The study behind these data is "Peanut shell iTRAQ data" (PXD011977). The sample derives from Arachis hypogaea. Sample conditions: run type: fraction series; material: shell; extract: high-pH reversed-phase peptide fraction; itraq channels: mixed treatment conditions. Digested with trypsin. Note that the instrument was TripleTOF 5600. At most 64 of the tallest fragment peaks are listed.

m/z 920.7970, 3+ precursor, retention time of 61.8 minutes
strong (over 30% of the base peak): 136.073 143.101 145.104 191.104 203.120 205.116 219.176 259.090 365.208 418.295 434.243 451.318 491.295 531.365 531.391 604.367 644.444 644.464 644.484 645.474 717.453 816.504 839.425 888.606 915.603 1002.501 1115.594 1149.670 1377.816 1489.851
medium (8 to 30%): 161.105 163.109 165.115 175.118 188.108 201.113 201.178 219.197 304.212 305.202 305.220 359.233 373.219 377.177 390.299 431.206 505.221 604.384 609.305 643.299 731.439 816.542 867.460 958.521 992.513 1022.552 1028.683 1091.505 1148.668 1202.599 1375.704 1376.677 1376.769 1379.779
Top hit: (+304.21)-WLLVVLNDGDESLYYTTDALR
Match probability: 0.99
Modifications: an iTRAQ 8-plex tag on the N-terminus | Formula: C119[13C]7H194N29[15N]O39 | Calculated monoisotopic mass: 2759.4325 Da | Mass error: -22.9 ppm | Cleavages seen: 12 of 20 | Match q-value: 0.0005 | Observed mass: 2759.369 Da
Peak annotations:
175.118	y1
359.233	y3
491.295	b1
604.384	b2
717.453	b3
816.542	b4
839.425	y7
915.603	b5
1002.501	y8
1028.683	b6
1115.594	y9
1202.599	y10